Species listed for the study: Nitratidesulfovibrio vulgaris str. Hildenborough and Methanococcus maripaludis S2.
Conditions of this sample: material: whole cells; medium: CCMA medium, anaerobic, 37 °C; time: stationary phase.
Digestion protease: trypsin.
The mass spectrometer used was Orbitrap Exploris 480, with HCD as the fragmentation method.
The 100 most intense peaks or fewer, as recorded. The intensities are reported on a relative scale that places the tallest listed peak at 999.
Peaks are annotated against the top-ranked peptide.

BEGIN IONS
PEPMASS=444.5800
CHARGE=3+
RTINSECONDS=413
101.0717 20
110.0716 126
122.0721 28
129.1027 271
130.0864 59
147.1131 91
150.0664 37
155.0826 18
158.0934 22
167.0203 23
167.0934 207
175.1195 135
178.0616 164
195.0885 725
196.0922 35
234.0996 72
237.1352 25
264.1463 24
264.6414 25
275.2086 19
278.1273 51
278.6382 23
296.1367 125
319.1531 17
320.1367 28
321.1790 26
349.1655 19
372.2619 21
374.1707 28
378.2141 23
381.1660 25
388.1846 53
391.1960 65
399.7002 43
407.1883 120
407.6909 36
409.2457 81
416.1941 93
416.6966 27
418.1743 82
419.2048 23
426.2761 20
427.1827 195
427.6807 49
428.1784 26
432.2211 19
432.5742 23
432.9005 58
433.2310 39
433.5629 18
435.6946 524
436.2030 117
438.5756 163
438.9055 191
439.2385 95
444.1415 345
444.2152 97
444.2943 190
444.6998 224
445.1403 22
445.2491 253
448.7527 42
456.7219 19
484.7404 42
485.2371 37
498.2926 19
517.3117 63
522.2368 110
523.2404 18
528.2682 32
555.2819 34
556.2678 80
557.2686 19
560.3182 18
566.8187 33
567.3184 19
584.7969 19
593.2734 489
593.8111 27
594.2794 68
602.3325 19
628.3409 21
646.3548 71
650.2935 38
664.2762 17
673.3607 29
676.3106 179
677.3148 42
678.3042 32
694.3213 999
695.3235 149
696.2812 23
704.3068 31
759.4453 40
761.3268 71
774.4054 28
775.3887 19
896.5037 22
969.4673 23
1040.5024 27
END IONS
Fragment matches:
147.1131: y1
275.2086: y2
517.3117: y5
646.3548: y6
759.4453: y7
896.5037: y8
448.7527: y8^2+
498.2926: y9^2+
566.8187: y10^2+
378.2141: y10^3+
602.3325: y11^2+
129.1027: y1-18
130.0864: y1-17
628.3409: y6-18
319.1531: b3-18
320.1367: b3-17
419.2048: b4-17
555.2819: b5-18
556.2678: b5-17
278.6382: b5-17^2+
399.7002: b7-17^2+
456.7219: b8-17^2+
969.4673: b9-17
484.7404: b9-18^2+
1040.5024: b10-17
584.7969: b11-17^2+
101.0717: a1
438.5756: p-18^3+
438.9055: p-17^3+
110.0716: Imm-H
439.2385: p-17^3+ M+1
557.2686: b5-17 M+1
567.3184: y10^2+ M+1
Leading candidate: QAHVHIENGAKK
P(correct): 0.99
Competing matches: none
Molecular formula: C57H94N20O17 | Theoretical neutral mass: 1330.7106 Da | Bond coverage: 9 of 11 | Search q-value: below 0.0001 | Source protein: Glyceraldehyde-3-phosphate dehydrogenase (gap-1, Q72EL3) | Protein's organism: Nitratidesulfovibrio vulgaris | Neutral mass: 1330.718 Da | Residues whose order the peaks leave open: N8-A10